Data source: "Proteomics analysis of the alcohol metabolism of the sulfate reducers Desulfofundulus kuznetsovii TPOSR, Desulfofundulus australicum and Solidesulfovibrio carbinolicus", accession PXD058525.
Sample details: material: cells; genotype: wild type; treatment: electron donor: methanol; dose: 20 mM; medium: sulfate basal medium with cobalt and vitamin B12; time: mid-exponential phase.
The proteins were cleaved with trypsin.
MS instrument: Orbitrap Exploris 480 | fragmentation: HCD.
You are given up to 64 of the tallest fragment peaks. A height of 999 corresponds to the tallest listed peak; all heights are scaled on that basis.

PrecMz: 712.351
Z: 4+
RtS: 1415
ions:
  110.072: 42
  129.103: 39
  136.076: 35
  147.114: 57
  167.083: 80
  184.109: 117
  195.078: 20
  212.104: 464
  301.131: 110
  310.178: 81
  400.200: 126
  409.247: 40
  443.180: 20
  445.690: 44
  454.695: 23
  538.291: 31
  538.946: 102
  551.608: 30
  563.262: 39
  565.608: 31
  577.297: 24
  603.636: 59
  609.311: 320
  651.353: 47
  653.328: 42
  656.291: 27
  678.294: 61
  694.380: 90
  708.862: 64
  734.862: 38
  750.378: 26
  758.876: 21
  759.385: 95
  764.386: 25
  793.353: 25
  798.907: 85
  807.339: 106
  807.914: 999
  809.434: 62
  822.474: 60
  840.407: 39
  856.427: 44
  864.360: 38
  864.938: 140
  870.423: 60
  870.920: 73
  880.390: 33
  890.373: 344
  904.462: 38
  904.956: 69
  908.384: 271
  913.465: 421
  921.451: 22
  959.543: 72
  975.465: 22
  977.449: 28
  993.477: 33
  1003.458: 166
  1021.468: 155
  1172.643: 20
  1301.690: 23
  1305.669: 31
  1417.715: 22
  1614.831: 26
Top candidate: YHVYDETIPNPTDENVHKGVEVYK (0.99)
Formula: C128H188N32O42; Explained intensity: 87%; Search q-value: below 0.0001; Measured neutral mass: 2845.375 Da; Stretches of unproven order: Y1-H2, N15-V16, G19-V20
Marked peaks:
110.072,imm. H
129.103,y1-H2O
136.076,imm. Y
147.114,y1
184.109,internal-PN-CO
212.104,internal-PN
301.131,b2
310.178,y2
400.200,b3
409.247,y3
443.180,internal-PTDE
445.690,b7-H2O(2+)
454.695,b7(2+)
538.291,y4
538.946,y14(3+)
563.262,b4
609.311,y16(3+)
651.353,y11(2+)
656.291,internal-PTDENV
678.294,b5
694.380,y6
708.862,y12(2+)
750.378,y13-H2O(2+)
759.385,y13(2+)
798.907,y14-H2O(2+)
807.339,b6
807.914,y14(2+)
822.474,y7
856.427,y15-NH3(2+)
864.938,y15(2+)
880.390,a7
890.373,b7-H2O
904.462,y16-H2O(2+)
904.956,y16-NH3(2+)
908.384,b7
913.465,y16(2+)
959.543,y8
993.477,a8
1003.458,b8-H2O
1021.468,b8
1172.643,y10
1301.690,y11
1614.831,y14